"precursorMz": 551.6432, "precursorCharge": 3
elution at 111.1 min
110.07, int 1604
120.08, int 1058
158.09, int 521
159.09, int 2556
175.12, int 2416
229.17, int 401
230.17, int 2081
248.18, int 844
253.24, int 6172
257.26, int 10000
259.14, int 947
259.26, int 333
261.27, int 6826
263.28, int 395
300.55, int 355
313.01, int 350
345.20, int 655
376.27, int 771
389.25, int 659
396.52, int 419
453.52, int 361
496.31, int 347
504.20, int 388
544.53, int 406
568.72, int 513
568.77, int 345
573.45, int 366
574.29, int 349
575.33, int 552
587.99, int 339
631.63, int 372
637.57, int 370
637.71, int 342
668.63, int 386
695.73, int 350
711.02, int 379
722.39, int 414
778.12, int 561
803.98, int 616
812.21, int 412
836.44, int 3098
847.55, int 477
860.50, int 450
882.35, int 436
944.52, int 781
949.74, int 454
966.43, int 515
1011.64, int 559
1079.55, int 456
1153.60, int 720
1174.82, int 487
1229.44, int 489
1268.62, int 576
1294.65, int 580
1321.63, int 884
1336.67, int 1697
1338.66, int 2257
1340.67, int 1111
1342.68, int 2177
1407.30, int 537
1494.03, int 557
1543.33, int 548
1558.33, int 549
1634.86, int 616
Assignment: (tmt)-DK(tmt)DNFWITR
Conf.: 99%
Mods: a TMT 6/10/11-plex tag on the N-terminus and a TMT 6/10/11-plex tag on K2
Calculated monoisotopic mass: 1651.9088 Da
Error: -0.6 ppm
Share of listed intensity explained: 22%
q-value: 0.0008
Protein: Actin-related protein 2 (MGAL_10B061565, A0A8B6EGI0)
Position in protein: 367-375
Measured neutral mass: 1651.908 Da
Stretches of unproven order: K2-D3, I7-T8
Ions assigned:
* 175.12 = y1+
* 389.25 = y3+
* 575.33 = y4+
* 722.39 = y5+
* 836.44 = y6+
* 345.20 = b1+
* 158.09 = y1-NH3+
* 259.14 = y2-NH3+
* 120.08 = immonium F
* 159.09 = immonium W
* 230.17 = intact tag

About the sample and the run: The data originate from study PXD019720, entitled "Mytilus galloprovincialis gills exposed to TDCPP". Sample source (organism): Mytilus galloprovincialis. Mediterranean mussels were exposed for 7 and 28 days to seawater (control), an acetone solvent control, or 10 µg/L of the flame retardant TDCPP, and their gill proteomes were compared. Gill protein pools from the six treatments were labelled with TMT 6-plex, with one pool per treatment in each of three multiplexed experiments. Each experiment was split into eight high-pH reversed-phase fractions. The sample: run type: fraction series; material: gills; mixed conditions: control, solvent control (acetone) and TDCPP 10 µg/L at 7 and 28 days; extract: high pH reversed-phase peptide fraction; fraction: fraction 6. enzyme=trypsin. Instrument for these spectra: LTQ Orbitrap Elite.